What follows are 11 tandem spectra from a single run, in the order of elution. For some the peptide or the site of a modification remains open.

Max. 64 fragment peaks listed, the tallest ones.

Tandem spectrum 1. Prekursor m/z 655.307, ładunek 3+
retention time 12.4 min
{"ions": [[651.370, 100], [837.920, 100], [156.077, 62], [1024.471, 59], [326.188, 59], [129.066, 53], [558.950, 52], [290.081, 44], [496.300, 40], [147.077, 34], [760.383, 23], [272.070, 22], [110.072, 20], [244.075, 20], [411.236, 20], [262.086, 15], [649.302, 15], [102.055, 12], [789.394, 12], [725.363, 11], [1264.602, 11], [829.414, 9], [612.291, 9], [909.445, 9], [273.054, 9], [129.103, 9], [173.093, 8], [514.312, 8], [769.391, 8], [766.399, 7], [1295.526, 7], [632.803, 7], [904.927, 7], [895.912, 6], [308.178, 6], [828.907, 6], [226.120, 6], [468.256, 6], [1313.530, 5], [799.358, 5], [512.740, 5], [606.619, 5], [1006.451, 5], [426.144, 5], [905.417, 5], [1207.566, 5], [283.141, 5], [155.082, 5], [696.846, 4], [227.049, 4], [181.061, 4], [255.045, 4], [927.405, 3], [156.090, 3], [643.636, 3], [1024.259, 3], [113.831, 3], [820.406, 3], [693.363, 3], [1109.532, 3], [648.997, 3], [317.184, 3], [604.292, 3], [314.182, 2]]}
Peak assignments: 651.370 (y5) | 837.920 (y16^2) | 156.077 (y1) | 326.188 (y5^2) | 129.066 (int. GA) | 558.950 (y16^3) | 290.081 (b2) | 496.300 (int. PRNK) | 272.070 (b2-H2O) | 110.072 (immonium H) | 411.236 (int. KGPQ) | 262.086 (a2) | 649.302 (prec-H2O^3) | 102.055 (a1) | 789.394 (y15^2) | 725.363 (y13^2) | 1264.602 (y11) | 829.414 (y16-NH3^2) | 612.291 (y17^3) | 766.399 (y6) | 1295.526 (b13-H2O) | 632.803 (y11^2) | 904.927 (b17^2) | 895.912 (b17-H2O^2) | 828.907 (y16-H2O^2) | 226.120 (int. PQ) | 468.256 (int. PGAGKG) | 1313.530 (b13) | 426.144 (b4-H2O) | 1207.566 (y10) | 283.141 (int. GPQ) | 155.082 (int. PG) | 696.846 (y12^2) | 604.292 (y10^2) | 314.182 (int. GAGK)
Hits:
#1 EC(+57.02)PGAGKGPQTDDPRNKH	99%

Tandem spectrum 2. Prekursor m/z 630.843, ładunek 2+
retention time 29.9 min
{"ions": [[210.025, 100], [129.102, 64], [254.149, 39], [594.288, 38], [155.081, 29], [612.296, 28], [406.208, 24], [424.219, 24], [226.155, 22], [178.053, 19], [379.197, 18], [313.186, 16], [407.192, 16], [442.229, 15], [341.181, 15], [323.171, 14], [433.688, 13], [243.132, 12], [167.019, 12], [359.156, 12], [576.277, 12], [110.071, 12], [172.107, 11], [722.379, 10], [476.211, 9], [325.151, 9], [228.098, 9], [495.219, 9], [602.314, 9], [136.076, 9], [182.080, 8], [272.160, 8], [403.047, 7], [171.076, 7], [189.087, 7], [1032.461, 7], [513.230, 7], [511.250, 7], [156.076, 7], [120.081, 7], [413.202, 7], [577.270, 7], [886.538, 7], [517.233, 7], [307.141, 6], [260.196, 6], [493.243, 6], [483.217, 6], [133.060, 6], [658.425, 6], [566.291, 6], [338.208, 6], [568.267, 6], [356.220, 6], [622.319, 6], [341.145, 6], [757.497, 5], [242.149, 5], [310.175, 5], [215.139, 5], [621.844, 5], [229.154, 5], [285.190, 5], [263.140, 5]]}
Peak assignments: 228.098 (b3-H2O) | 886.538 (y8) | 260.196 (y2) | 658.425 (y6) | 622.319 (prec-NH3^2) | 757.497 (y7) | 621.844 (prec-H2O^2)
Hits:
#1 GSTEEVKVGNKL	70%

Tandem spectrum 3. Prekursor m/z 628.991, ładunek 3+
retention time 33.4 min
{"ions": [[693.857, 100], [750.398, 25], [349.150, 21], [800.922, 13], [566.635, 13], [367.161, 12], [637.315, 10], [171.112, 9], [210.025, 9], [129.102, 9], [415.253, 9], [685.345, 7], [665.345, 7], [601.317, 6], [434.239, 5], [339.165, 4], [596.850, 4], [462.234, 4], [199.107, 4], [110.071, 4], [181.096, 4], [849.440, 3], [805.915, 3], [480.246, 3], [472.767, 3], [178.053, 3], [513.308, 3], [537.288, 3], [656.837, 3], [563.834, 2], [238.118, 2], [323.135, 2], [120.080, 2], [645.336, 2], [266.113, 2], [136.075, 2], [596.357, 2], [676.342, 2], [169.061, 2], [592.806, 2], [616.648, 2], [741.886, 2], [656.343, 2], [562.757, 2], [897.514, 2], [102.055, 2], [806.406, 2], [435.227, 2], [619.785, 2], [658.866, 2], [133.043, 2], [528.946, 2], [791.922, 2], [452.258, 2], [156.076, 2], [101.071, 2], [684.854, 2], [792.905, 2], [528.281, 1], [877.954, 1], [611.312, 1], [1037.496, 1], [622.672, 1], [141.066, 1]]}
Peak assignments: 693.857 (y11^2) | 750.398 (y12^2) | 800.922 (y13^2) | 566.635 (y14^3) | 367.161 (b4-H2O) | 171.112 (int. LG) | 415.253 (y6^2) | 685.345 (y11-NH3^2) | 665.345 (y10^2) | 601.317 (y9^2) | 199.107 (int. PT) | 181.096 (int. PT-H2O) | 849.440 (y14^2) | 480.246 (b5-H2O) | 472.767 (y7^2) | 537.288 (y8^2) | 656.837 (y10-NH3^2) | 266.113 (b3-H2O) | 169.061 (b2-H2O) | 592.806 (y9-NH3^2) | 741.886 (y12-NH3^2) | 656.343 (y10-H2O^2) | 102.055 (a1) | 791.922 (y13-H2O^2) | 101.071 (immonium Q) | 684.854 (y11-H2O^2) | 528.281 (y8-H2O^2) | 877.954 (y15^2)
Hits:
#1 EGPTLGQQEDQERKRL at M+1	99%

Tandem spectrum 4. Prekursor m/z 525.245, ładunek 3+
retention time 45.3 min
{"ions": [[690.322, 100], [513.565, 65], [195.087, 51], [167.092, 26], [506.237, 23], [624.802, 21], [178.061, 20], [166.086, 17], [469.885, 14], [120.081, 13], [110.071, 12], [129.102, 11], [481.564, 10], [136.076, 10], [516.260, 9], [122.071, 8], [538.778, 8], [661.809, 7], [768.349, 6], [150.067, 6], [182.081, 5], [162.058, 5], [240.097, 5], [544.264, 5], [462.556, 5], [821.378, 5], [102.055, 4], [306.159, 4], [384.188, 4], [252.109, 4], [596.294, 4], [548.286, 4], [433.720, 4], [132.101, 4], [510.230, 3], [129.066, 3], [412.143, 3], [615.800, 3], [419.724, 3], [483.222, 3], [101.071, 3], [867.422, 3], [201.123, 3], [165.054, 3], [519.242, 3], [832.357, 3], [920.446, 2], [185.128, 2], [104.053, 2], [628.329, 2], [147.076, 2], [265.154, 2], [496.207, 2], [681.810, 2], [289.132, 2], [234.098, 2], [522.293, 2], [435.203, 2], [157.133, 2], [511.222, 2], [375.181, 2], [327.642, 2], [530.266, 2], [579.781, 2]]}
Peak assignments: 690.322 (y12^2) | 195.087 (b2) | 167.092 (a2) | 506.237 (y13^3) | 110.071 (immonium H) | 538.778 (y9^2) | 661.809 (y11^2) | 821.378 (y7) | 102.055 (immonium E) | 306.159 (y2) | 252.109 (b3) | 596.294 (y10^2) | 548.286 (y4) | 519.242 (prec-H2O^3) | 920.446 (y8) | 104.053 (immonium M) | 681.810 (y12-NH3^2) | 289.132 (y2-NH3) | 234.098 (b3-H2O) | 435.203 (y3) | 327.642 (b6^2)
Hits:
#1 GHGMDRVGSEIERM	99%

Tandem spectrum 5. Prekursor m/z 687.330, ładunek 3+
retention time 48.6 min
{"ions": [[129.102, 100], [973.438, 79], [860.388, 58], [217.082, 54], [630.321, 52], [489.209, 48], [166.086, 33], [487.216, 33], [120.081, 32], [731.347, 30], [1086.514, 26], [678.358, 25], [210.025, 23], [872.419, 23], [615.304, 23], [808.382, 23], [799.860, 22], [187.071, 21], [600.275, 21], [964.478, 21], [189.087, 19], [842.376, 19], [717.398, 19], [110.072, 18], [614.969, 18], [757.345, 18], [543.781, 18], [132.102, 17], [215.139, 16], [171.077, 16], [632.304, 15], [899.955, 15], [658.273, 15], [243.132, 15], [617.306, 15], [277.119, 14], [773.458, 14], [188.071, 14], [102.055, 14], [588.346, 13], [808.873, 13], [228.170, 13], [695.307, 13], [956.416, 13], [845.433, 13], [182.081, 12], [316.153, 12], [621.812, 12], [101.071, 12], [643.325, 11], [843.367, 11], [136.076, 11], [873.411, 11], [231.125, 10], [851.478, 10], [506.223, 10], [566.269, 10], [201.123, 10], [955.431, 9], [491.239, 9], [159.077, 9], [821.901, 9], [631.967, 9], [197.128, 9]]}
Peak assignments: 860.388 (y7) | 217.082 (b2) | 489.209 (y4) | 166.086 (y1) | 487.216 (b9^2) | 120.081 (immonium F) | 731.347 (y6) | 1086.514 (b10) | 872.419 (y15^2) | 615.304 (y16^3 13C) | 808.382 (y14^2) | 799.860 (y14-NH3^2) | 187.071 (int. GE) | 600.275 (y5-NH3) | 189.087 (a2) | 842.376 (y7-H2O) | 110.072 (immonium H) | 614.969 (y16^3) | 543.781 (y9^2) | 215.139 (int. LE-CO) | 243.132 (int. LE) | 617.306 (y5) | 277.119 (y2-H2O) | 102.055 (immonium E) | 228.170 (int. VK) | 316.153 (b3) | 101.071 (immonium Q) | 843.367 (y7-NH3) | 159.077 (int. GE-CO)
Hits:
#1 TDVKQDNGDLLENKHGEF at M+1	99%

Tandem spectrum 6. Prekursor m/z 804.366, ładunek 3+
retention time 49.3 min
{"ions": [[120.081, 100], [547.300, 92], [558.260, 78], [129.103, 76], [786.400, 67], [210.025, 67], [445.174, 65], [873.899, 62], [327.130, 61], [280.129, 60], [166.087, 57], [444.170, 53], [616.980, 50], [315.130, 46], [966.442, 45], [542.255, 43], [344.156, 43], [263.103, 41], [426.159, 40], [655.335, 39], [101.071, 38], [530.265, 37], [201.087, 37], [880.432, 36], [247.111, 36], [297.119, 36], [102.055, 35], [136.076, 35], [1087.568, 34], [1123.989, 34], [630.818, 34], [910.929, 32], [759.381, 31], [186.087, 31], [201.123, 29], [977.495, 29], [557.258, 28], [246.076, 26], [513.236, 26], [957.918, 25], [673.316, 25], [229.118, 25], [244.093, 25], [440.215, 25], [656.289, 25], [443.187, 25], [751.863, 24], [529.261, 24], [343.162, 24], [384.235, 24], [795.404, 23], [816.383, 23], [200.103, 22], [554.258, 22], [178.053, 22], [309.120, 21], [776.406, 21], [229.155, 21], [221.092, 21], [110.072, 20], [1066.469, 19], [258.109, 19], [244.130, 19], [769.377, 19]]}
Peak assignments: 120.081 (immonium F) | 547.300 (b5) | 873.899 (b16^2) | 280.129 (y2) | 166.087 (y1) | 315.130 (int. AEN) | 966.442 (b18^2) | 263.103 (y2-NH3) | 101.071 (immonium Q) | 530.265 (b5-NH3) | 297.119 (int. AEN-H2O) | 102.055 (immonium E) | 136.076 (immonium Y) | 759.381 (b7) | 957.918 (b18-NH3^2) | 443.187 (int. QAEN) | 751.863 (b14^2) | 384.235 (b4) | 816.383 (b15^2) | 1066.469 (b20^2)
Hits:
#1 RAGVYPDKSVAENDEN(+0.98)GQAENF	90%

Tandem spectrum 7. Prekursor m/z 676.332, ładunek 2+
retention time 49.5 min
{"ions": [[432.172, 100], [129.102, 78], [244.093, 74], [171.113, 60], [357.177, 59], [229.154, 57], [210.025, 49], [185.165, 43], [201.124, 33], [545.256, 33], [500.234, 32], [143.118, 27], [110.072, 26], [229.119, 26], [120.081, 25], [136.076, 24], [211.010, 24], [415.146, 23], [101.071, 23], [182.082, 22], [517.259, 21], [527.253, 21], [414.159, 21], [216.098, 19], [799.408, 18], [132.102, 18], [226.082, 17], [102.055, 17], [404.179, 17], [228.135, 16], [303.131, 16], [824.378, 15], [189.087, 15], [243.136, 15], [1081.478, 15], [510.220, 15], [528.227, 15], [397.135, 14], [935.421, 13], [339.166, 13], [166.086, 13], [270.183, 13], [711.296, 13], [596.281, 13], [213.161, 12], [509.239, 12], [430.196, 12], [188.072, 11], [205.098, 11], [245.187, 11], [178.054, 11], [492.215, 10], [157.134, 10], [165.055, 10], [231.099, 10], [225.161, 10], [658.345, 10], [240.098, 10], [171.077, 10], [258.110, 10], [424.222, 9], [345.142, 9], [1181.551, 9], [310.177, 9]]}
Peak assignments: 171.113 (b2) | 143.118 (a2) | 136.076 (immonium Y) | 101.071 (immonium Q) | 182.082 (y1) | 102.055 (immonium E) | 404.179 (y7-NH3^2) | 824.378 (y7) | 1081.478 (y9) | 935.421 (y8-NH3) | 270.183 (b3) | 711.296 (y6) | 424.222 (y3) | 310.177 (y2)
Hits:
#1 VAVEQLDGDNKY at M+1	99%

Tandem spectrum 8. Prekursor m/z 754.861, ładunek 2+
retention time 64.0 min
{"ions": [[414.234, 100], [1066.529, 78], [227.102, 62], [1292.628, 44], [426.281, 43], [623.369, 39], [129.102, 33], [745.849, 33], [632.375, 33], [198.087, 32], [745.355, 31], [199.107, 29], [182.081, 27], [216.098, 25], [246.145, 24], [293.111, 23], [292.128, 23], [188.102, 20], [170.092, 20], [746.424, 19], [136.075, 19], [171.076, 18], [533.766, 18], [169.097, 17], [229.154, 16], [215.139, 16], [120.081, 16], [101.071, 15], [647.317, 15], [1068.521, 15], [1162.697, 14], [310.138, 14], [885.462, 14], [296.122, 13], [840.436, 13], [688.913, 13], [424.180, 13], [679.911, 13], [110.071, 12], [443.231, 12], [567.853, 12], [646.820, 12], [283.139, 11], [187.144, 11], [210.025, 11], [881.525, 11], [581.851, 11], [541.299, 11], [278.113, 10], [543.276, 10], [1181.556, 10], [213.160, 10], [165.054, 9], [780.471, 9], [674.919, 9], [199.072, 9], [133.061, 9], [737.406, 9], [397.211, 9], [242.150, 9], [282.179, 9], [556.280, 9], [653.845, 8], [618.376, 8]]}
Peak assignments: 1066.529 (y8) | 1292.628 (y10) | 745.849 (prec-NH3^2) | 198.087 (b2-H2O) | 745.355 (prec-H2O^2) | 182.081 (y1) | 216.098 (b2) | 293.111 (y2-NH3) | 292.128 (y2-H2O) | 188.102 (a2) | 136.075 (immonium Y) | 533.766 (y8^2) | 120.081 (immonium F) | 101.071 (a1) | 647.317 (y10^2 13C) | 310.138 (y2) | 296.122 (b3-NH3) | 840.436 (y6) | 424.180 (b4-H2O) | 646.820 (y10^2) | 1181.556 (b10-NH3) | 199.072 (b2-NH3)
Hits:
#1 QSPEPENRFIQY at M+1	90%

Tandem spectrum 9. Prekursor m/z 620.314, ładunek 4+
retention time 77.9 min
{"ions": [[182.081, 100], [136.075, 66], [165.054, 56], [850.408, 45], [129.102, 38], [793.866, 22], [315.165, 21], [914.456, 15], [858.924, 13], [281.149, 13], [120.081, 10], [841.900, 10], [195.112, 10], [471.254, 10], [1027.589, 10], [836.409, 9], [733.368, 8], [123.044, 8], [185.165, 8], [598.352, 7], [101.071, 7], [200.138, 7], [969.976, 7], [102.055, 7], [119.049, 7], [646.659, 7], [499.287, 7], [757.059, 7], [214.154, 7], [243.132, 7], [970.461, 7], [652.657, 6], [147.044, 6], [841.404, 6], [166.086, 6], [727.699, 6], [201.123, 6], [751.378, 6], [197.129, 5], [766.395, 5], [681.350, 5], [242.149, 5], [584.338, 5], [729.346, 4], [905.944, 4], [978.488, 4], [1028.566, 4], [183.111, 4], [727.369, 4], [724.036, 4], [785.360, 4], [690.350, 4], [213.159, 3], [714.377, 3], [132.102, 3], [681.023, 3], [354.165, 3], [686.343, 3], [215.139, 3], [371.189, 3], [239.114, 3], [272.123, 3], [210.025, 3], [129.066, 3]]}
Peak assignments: 182.081 (y1) | 136.075 (immonium Y) | 850.408 (b15^2) | 793.866 (b14^2) | 315.165 (b3) | 914.456 (b16^2) | 281.149 (y2) | 841.900 (b15-NH3^2) | 471.254 (b5) | 733.368 (b19^3) | 185.165 (int. VL-CO) | 101.071 (immonium Q) | 200.138 (b2) | 969.976 (b17-NH3^2) | 102.055 (immonium E) | 499.287 (int. EIKQ) | 214.154 (int. QI-CO) | 243.132 (int. EI) | 652.657 (b17^3) | 841.404 (b15-H2O^2) | 766.395 (b20^3) | 681.350 (b7-NH3) | 242.149 (int. QI) | 584.338 (b6) | 729.346 (b13^2) | 905.944 (b16-NH3^2) | 978.488 (b17^2) | 183.111 (b2-NH3) | 785.360 (b14-NH3^2) | 690.350 (b18^3) | 213.159 (int. VL) | 215.139 (int. EI-CO) | 371.189 (int. QIE) | 272.123 (int. N(+0.98)GV)
Hits:
#1 KAN(+0.98)GVLNTEDREEEIKQIEVY	95%

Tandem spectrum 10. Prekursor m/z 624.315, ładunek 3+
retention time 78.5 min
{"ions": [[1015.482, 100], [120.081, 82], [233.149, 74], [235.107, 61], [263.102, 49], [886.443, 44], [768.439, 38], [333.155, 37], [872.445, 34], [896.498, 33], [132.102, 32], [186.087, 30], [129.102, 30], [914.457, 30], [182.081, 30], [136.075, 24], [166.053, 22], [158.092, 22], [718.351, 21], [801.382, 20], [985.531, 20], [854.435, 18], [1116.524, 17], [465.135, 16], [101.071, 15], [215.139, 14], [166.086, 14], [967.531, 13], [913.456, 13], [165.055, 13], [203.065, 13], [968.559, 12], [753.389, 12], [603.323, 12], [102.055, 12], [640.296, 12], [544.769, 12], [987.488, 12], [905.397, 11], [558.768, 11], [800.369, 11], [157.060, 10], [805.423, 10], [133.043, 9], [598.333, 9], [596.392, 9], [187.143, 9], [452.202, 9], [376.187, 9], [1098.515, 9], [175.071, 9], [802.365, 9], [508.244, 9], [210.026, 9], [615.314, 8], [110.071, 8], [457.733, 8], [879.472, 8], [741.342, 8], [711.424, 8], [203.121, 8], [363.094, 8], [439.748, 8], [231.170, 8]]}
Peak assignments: 120.081 (immonium F) | 768.439 (y6) | 896.498 (y7) | 182.081 (y1) | 136.075 (immonium Y) | 101.071 (immonium Q) | 967.531 (y8) | 203.065 (b2) | 133.043 (immonium C(cam)) | 598.333 (y4) | 452.202 (b8^2) | 175.071 (a2) | 879.472 (y7-NH3) | 711.424 (y5) | 363.094 (b3)
Hits:
#1 SDC(+57.02)KIQNGAQGIRFIY at M+1	99%

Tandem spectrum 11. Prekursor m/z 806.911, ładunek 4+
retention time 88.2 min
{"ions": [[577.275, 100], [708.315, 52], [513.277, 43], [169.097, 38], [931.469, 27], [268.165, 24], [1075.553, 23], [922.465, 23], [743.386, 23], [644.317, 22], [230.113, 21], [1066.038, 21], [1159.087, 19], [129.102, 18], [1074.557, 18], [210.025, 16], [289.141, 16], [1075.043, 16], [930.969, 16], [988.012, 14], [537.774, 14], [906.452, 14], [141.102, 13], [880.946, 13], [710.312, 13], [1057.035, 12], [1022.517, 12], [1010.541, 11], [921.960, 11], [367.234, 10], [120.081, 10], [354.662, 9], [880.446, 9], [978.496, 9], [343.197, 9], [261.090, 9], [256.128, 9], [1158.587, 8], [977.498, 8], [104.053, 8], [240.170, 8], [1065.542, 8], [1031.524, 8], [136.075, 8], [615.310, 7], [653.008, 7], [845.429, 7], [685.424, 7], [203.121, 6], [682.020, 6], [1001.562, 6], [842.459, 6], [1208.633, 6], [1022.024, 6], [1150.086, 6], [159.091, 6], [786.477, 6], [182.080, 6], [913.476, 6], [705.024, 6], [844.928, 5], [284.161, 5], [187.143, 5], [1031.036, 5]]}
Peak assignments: 577.275 (y5) | 708.315 (y6) | 513.277 (y5-CH4SO) | 169.097 (int. PA) | 931.469 (b16^2 13C) | 268.165 (int. PAV) | 922.465 (b16-NH3^2) | 743.386 (y7-CH4SO) | 644.317 (y6-CH4SO) | 230.113 (b2) | 1066.038 (b19-NH3^2) | 1159.087 (b21^2 13C) | 289.141 (y5^2) | 930.969 (b16^2) | 537.774 (y10^2) | 906.452 (y8) | 141.102 (int. PA-CO) | 880.946 (b15^2 13C) | 1022.517 (b18-NH3^2) | 1010.541 (y10-CH4SO) | 921.960 (b16-H2O^2) | 367.234 (int. PAVV) | 354.662 (y6^2) | 880.446 (b15^2) | 978.496 (y9 13C) | 343.197 (b3) | 256.128 (int. SPA) | 1158.587 (b21^2) | 977.498 (y9) | 104.053 (immonium M) | 1065.542 (b19-H2O^2) | 845.429 (b14^2 13C) | 685.424 (b6) | 1001.562 (b9) | 842.459 (y8-CH4SO) | 1022.024 (b18-H2O^2) | 159.091 (immonium W) | 786.477 (b7) | 844.928 (b14^2) | 1031.036 (b18^2)
Hits:
#1 TQLKTITSQWKEEDATLSSPAVVMPTM(+15.99)GR at M+3	99%

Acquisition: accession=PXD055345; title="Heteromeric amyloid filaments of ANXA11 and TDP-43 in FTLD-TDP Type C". Organism(s): Homo sapiens. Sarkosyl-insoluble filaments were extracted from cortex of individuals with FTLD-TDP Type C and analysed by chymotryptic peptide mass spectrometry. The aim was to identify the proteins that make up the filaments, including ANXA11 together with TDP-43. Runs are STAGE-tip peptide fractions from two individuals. The sample: material: prefrontal cortex, sarkosyl-insoluble filament extract; clinical group: FTLD-TDP type C; extract: sarkosyl-insoluble, chymotrypsin digest; fraction: 1. Proteolytic enzyme: chymotrypsin. Peptides were fragmented with HCD and the spectra were recorded on Q Exactive Plus.